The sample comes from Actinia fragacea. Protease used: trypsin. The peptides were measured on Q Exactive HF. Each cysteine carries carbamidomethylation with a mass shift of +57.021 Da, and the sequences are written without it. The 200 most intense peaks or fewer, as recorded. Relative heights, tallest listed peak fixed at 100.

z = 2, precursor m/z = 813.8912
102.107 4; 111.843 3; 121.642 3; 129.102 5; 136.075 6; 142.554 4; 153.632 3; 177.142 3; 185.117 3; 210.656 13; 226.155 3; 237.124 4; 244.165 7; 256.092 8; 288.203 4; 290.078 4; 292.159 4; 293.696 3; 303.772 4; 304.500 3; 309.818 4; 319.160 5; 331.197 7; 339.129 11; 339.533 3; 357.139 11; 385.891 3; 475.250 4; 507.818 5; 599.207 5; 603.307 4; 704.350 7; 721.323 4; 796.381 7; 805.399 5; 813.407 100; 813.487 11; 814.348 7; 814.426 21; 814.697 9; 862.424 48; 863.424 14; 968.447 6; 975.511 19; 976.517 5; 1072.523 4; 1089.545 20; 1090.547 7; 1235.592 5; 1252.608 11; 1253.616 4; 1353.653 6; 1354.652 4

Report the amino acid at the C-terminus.
Lysine, K.

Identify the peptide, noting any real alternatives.
DGTTYNLGTTQGSSPK 90%

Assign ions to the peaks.
y9 at 862.42 | y11 at 1089.55 | y10 at 975.51 | y9 isotope at 863.42 | y12 at 1252.61 | b4-H2O at 357.14 | b3-H2O at 256.09 | y7 at 704.35 | y3 at 331.20 | y11 isotope at 1090.55 | y2 at 244.17 | y13 at 1353.65 | Imm-Y at 136.08 | y1-H2O at 129.10 | y8 at 805.40 | y10 isotope at 976.52 | y12-NH3 at 1235.59 | y6 at 603.31 | y11-NH3 at 1072.52 | y5 at 475.25 | y12 isotope at 1253.62 | y13 isotope at 1354.65 | y2-H2O at 226.16